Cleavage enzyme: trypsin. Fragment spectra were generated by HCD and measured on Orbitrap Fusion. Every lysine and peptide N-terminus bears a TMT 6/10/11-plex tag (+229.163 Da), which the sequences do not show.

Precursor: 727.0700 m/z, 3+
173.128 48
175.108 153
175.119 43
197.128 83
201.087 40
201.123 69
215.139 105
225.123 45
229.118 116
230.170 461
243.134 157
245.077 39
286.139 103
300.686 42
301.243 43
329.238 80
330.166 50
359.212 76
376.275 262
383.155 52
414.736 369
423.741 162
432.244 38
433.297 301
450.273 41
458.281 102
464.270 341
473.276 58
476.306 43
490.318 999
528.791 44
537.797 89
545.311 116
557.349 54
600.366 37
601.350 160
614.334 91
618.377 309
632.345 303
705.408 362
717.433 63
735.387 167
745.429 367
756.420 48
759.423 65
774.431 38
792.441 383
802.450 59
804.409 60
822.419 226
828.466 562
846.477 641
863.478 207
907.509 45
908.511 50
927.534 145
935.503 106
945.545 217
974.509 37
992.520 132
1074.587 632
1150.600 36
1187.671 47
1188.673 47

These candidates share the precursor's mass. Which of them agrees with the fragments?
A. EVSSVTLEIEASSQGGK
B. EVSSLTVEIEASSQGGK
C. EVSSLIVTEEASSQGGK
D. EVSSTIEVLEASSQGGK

EVSSLTVEIEASSQGGK, option B.

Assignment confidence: very strong, 99%
Peak identities: 490.318 is y3; 846.477 is b6; 1074.587 is b8; 828.466 is b6-H2O; 230.170 is whole tag; 792.441 is y6; 745.429 is b5; 705.408 is y5; 618.377 is y4; 632.345 is b4; 433.297 is y2; 376.275 is y1; 945.545 is b7; 863.478 is y7; 601.350 is y4-NH3; 243.134 is internal EI; 927.534 is b7-H2O; 992.520 is y8; 229.118 is internal VE; 545.311 is b3; 215.139 is internal LT; 458.281 is b2; 614.334 is b4-H2O; 197.128 is internal LT-H2O; 359.212 is b1; 201.123 is internal SL; 717.433 is a5; 330.166 is internal TVE; 173.128 is internal SL-CO; 1187.671 is b9; 1188.673 is b9 isotope; 225.123 is internal EI-H2O; 201.087 is internal EA; 432.244 is y7(2+); 774.431 is y13(2+); 974.509 is y8-H2O; 600.366 is y4-H2O